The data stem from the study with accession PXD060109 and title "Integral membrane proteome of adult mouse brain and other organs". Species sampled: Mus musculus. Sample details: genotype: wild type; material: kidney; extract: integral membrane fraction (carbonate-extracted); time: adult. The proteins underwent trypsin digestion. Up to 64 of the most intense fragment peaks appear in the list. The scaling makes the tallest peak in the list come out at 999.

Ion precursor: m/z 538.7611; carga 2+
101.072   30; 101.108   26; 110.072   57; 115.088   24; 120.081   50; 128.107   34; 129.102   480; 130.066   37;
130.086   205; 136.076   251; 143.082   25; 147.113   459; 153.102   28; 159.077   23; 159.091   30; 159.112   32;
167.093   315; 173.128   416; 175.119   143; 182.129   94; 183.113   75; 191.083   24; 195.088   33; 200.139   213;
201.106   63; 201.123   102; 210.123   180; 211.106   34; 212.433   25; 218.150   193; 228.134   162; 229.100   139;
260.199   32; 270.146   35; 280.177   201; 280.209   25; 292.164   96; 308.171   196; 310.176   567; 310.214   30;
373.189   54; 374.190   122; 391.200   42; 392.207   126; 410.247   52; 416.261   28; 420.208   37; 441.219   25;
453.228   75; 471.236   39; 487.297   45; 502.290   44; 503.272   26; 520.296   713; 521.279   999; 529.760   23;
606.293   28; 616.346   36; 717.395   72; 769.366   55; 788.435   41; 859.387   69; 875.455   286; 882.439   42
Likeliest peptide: H[+57.0215]IYWSDAK, probability 45%; alternatively [+57.0215]-HIYWSDAK, probability 40%
Positional isomers that this scan does not fully resolve.
Protein match: Low-density lipoprotein receptor-related protein 2 (Lrp2, A2ARV4)
Identified fragments for the first candidate:
101.108  imm(K)
110.072  imm(H)
129.102  y1-H2O+
130.086  y1-NH3+
136.076  imm(Y)
147.113  y1+
159.091  imm(W)
167.093  a1+
200.139  y2-H2O+
201.123  y2-NH3+
218.150  y2+
280.177  a2+
308.171  b2+
420.208  y4+
453.228  b3-H2O+
471.236  b3+
529.760  precursor-H2O++
606.293  y5+
769.366  y6+
859.387  b6+
882.439  y7+